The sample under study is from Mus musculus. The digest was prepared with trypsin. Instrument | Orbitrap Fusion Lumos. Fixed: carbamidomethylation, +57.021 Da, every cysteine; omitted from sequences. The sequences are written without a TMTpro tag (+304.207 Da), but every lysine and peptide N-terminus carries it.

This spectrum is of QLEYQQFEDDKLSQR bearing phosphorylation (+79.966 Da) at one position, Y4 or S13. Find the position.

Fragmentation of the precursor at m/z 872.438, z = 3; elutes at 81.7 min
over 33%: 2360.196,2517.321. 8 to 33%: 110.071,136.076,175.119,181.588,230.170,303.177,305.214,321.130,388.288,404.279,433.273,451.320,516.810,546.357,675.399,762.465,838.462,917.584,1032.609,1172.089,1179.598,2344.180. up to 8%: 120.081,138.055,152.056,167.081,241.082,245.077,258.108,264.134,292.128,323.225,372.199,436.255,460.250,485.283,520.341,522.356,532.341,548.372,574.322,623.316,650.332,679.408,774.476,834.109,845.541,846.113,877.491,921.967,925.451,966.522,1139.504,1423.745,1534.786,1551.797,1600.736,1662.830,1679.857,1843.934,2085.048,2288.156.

The modification lies on S13, hence QLEYQQFEDDKLS[+79.9663]QR. S13 fits b4 at 838.462, b5 at 966.522 and b10 at 1600.736; the alternative, Y4, fails to.

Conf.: very strong
Assigned peaks: {"imm. F": 120.081, "imm. Y": 136.076, "y1": 175.119, "y2": 303.177, "whole tag": 305.214, "y3-H3PO4": 372.199, "b1": 433.273, "y4-H3PO4": 485.283, "y6-H3PO4^2+": 516.810, "b2": 546.357, "y7-H3PO4^2+": 574.322, "y7^2+": 623.316, "b3": 675.399, "b4": 838.462, "y5-H3PO4": 917.584, "y12-H3PO4^2+": 921.967, "b5": 966.522, "y6-H3PO4": 1032.609, "y9-H3PO4": 1423.745, "y10-H3PO4": 1551.797, "b10": 1600.736, "y11-H3PO4": 1679.857, "y14-H3PO4": 2085.048}